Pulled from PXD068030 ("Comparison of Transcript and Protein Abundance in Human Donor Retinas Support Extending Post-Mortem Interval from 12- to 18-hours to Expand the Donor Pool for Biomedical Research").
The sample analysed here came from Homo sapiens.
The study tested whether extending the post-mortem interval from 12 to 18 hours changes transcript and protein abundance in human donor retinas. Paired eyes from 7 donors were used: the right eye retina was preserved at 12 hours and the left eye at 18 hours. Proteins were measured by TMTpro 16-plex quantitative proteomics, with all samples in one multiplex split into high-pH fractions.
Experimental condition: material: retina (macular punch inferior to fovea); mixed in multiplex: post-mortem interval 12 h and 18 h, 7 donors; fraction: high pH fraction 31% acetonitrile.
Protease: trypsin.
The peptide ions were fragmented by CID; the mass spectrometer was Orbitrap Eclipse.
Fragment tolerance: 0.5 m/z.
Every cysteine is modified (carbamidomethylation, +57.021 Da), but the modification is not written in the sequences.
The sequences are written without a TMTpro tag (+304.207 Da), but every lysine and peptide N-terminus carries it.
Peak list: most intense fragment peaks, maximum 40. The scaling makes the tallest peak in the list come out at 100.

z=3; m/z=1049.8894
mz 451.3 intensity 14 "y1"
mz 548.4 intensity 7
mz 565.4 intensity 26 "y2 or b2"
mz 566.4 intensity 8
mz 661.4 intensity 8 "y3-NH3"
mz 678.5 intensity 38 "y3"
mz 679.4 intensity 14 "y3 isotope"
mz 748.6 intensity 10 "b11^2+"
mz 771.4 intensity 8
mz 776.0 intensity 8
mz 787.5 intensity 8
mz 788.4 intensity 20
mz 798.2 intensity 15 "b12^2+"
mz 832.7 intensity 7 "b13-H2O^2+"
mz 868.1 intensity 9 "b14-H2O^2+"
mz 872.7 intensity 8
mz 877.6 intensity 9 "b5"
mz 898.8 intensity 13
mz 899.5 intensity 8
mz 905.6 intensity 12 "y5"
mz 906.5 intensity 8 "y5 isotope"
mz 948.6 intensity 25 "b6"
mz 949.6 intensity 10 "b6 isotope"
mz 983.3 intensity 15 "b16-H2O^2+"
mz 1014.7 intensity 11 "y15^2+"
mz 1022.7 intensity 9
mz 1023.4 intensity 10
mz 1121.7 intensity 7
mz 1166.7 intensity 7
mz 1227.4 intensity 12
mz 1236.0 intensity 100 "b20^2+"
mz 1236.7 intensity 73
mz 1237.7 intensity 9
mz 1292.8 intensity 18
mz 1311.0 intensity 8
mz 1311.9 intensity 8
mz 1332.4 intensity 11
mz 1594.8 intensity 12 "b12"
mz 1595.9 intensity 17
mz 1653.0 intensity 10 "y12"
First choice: LFAQLAGDDMEVSATELM[Oxidation]NILNK
Assignment confidence: 0.90
PTMs: oxidation on M18
Formula: C125[13C]14H229N29[15N]4O44S2
Mass error: -0.8 ppm
Bond coverage: 8 of 22
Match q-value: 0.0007
From protein: Calpain small subunit 1 (CAPNS1, P04632)
Neutral mass: 3146.646 Da
Order taken from the database: L1-L5, G7-D8, D9-E11, S13-M18, N19-I20, L21-N22